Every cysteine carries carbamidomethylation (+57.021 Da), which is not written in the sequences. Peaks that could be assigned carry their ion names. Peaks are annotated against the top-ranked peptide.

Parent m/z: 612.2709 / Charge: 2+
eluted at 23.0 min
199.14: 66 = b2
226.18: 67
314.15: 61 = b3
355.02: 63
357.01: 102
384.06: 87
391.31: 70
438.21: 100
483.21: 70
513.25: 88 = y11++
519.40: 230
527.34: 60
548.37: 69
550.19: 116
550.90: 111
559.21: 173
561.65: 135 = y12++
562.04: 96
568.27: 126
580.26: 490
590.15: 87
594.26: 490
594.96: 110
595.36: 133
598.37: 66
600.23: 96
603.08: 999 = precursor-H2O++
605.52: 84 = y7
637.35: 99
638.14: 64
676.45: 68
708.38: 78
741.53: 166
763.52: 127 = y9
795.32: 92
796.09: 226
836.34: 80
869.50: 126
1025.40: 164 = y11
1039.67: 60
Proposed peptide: TPDM(ox)SAGAGAAMK (firm, 99%)
Calculated mass: 1222.5322 Da
Mass error: -4.1 ppm
Share of listed intensity explained: 30%
Bond coverage: 5 of 12
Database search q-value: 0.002
From protein: LOV domain-containing protein (AB1Y20_009768, A0AB34K2J2)
Species: Prymnesium parvum
Observed mass: 1222.527 Da

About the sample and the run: The sample comes from Prymnesium parvum. Recorded for this sample: strain: 12B1; material: lyophilized cell pellet; extract: tryptic peptides (urea/SDS lysate). Proteins were proteolysed with trypsin. Acquisition details: instrument Orbitrap Fusion, fragmentation CID. Fragment m/z values are accurate only to about 0.5.